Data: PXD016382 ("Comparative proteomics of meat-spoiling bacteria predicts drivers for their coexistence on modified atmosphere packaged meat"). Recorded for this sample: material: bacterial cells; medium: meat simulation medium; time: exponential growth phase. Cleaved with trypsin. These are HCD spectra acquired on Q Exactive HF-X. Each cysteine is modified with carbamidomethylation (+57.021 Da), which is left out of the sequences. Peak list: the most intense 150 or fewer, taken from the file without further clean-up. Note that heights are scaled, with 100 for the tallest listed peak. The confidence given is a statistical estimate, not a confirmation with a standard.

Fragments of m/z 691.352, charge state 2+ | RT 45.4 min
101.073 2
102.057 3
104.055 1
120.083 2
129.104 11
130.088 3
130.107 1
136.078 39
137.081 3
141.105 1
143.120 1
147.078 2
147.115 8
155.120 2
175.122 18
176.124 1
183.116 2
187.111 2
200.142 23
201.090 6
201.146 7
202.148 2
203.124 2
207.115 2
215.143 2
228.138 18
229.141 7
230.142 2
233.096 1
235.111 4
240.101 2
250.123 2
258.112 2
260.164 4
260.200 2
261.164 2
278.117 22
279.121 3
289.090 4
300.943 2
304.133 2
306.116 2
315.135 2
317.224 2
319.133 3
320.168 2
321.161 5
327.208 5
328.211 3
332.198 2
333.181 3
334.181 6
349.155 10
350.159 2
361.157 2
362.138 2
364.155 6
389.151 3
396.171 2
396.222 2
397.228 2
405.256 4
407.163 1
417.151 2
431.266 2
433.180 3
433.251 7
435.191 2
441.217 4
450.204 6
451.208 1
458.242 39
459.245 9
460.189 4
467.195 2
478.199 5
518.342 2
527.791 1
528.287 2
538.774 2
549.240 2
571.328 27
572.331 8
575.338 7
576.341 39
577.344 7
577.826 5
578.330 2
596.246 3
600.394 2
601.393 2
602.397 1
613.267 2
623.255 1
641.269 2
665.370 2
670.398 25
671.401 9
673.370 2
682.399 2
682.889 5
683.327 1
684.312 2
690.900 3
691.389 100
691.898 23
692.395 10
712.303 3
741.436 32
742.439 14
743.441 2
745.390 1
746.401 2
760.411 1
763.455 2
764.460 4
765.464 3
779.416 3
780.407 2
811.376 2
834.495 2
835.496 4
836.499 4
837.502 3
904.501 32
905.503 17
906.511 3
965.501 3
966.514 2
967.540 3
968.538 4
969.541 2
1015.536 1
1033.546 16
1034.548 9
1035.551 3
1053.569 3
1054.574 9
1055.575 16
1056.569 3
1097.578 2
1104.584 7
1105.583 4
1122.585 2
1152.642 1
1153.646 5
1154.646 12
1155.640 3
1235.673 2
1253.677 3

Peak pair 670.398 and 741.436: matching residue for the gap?
Taking the difference yields 71.038, in agreement with alanine (A), residue mass 71.037.

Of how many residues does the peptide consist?
Length: 13 residues.

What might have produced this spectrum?
1) GGYAEYAVLPADR (prob. 0.99)

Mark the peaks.
- y1+, 175.122
- y4+, 458.242
- y5+, 571.328
- y6+, 670.398
- y7+, 741.436
- y8+, 904.501
- y9+, 1033.546
- y10+, 1104.584
- b3+, 278.117
- b4+, 349.155
- b5+, 478.199
- b6+, 641.269
- b7+, 712.303
- b8+, 811.376
- y4-NH3+, 441.217
- y9-H2O+, 1015.536
- b5-H2O+, 460.189
- b6-H2O+, 623.255
- a3+, 250.123
- a4+, 321.161
- a5+, 450.204
- a6+, 613.267
- a7+, 684.312
- internal AE, 201.090
- internal YA-CO, 207.115
- internal YA, 235.111
- internal YAV, 334.181
- internal YAE, 364.155
- internal AEYA, 435.191
- immonium E, 102.057
- immonium Y, 136.078
- immonium Y iso1, 137.081
- y1+ iso1, 176.124
- b3+ iso1, 279.121
- b4+ iso1, 350.159
- a5+ iso1, 451.208
- y4+ iso1, 459.245
- y5+ iso1, 572.331
- y6+ iso1, 671.401
- y7+ iso1, 742.439
- y7+ iso2, 743.441
- y8+ iso1, 905.503
- y8+ iso2, 906.511
- y9+ iso1, 1034.548
- y9+ iso2, 1035.551
- y10+ iso1, 1105.583
Probably co-isolated: NIVSMAYSPLKR (2+), giving b2+ 228.138, b3+ 327.208, y5+ 600.394, y6+ 763.455, y7+ 834.495